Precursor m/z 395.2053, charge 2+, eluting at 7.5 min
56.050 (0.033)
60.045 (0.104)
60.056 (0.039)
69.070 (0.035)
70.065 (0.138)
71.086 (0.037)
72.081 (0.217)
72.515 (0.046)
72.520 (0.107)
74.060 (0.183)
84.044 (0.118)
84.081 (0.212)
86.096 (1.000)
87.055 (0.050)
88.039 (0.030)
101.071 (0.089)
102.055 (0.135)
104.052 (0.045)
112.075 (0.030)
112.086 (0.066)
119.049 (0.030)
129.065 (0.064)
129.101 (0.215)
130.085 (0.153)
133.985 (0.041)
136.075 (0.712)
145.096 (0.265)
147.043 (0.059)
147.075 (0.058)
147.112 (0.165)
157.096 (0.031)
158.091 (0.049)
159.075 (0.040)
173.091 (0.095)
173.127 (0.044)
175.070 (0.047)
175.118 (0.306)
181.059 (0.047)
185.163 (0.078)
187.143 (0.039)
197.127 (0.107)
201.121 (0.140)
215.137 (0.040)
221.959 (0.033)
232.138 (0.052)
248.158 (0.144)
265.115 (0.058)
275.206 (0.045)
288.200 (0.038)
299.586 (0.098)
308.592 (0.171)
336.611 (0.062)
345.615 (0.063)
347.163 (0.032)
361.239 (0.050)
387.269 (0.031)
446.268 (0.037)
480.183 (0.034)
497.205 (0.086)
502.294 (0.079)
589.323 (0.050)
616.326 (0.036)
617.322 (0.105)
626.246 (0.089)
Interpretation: TADEVVR
Posterior probability: 85%
Alternative assignments: something unlisted 15%
Mods: none
Calculated mass: 788.4028 Da
Cleavages seen: 3 of 6
Protein match: Methyltransferase type 11 domain-containing protein (NITMOv2_3521, A0A0K2GG41)
Fragment annotation: {"y(1)+": 175.118, "a(2)+": 145.096, "V immonium": 72.081, "a(1)+": 74.060, "E immonium": 102.055, "E-H2O immonium": 84.044, "y(5)+": 617.322, "b(2)+": 173.091, "y(4)+": 502.294, "R-NH3 immonium": 112.086, "y(1)-NH3+": 158.091, "D immonium": 88.039}

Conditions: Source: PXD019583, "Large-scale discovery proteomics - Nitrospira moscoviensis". Biological source: Nitrospira moscoviensis. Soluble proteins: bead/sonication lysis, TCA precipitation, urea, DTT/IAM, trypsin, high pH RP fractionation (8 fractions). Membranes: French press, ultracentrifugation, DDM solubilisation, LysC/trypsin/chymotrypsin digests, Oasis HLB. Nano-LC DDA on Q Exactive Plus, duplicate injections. Recorded for this sample: run type: fraction series; strain: M-1; genome: NZ_CP011801.1; material: cells; medium: NOB mineral salts medium with nitrite; setting: membrane bioreactor, steady state; extract: soluble protein fraction, high pH reversed-phase fractionated; fraction: high pH fraction 1. Proteolytic enzyme: trypsin.